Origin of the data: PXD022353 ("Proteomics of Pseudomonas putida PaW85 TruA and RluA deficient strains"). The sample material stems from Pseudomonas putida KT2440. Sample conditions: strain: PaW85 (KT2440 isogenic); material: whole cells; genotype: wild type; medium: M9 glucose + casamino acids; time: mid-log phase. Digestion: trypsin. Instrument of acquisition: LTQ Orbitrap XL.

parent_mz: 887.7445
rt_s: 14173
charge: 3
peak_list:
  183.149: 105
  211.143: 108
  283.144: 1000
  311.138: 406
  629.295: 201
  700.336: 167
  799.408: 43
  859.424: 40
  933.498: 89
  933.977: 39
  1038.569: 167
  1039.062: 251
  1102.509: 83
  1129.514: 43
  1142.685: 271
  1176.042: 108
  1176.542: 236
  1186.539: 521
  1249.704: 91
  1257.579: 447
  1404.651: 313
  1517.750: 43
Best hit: YFFDASDVAQLFAGGGTDVASETRH
Reliability: strong
Alternatives: none in contention
Mods: none; Formula: C118H169N31O40; Error: -1.0 ppm; Share of listed intensity explained: 76%; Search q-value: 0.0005; Protein match: 33 kDa chaperonin (hslO, Q88R81); Residues: 275-299; Organism: Pseudomonas putida; Measured neutral mass: 2660.212 Da; Order not fixed by the main ion series: Y1-F2, D4-Q10, G15-D18, S21-H25
Explained peaks: 629.295 [y5], 700.336 [y6], 799.408 [y7], 1129.514 [y11], 1186.539 [y12], 1517.750 [y15], 1102.509 [y22^2+], 1176.042 [y23^2+], 311.138 [b2], 1257.579 [b11], 1404.651 [b12], 283.144 [a2], 1176.542 [y23^2+ 13C]